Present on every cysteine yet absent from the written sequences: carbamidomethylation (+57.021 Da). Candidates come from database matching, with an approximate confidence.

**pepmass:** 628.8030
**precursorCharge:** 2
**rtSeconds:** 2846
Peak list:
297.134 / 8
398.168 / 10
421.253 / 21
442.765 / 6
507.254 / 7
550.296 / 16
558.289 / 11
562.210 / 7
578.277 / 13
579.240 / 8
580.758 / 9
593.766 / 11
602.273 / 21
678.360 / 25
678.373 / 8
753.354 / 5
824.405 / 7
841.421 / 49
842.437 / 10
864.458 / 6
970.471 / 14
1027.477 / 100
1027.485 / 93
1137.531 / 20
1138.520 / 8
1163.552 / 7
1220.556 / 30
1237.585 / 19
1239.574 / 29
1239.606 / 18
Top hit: TQGEYQEVFR
Estimated confidence: high
Close rivals: -
Mods: none
Calculated mass: 1255.5833 Da
Mass error: +6.5 ppm
Bonds covered: 7 of 9
From protein: Thymidylate synthase (A0A6M4B757)
Position in protein: 184-193
Precursor neutral mass: 1255.591 Da
Residues whose order the peaks leave open: V8-R10
Annotated peaks: b(4)-H2O at 398.168; y(3) at 421.253; y(4) at 550.296; b(5)-NH3 at 562.210; y(9)(2+) at 578.277; b(5) at 579.240; y(5) at 678.360; y(6)-NH3 at 824.405; y(6) at 841.421; y(7) at 970.471; y(8) at 1027.485; y(9)-H2O at 1137.531; y(9)-NH3 at 1138.520

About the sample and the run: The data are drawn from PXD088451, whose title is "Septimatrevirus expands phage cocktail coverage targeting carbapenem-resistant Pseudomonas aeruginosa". The proteins were cleaved with trypsin. Acquisition was done on timsTOF HT.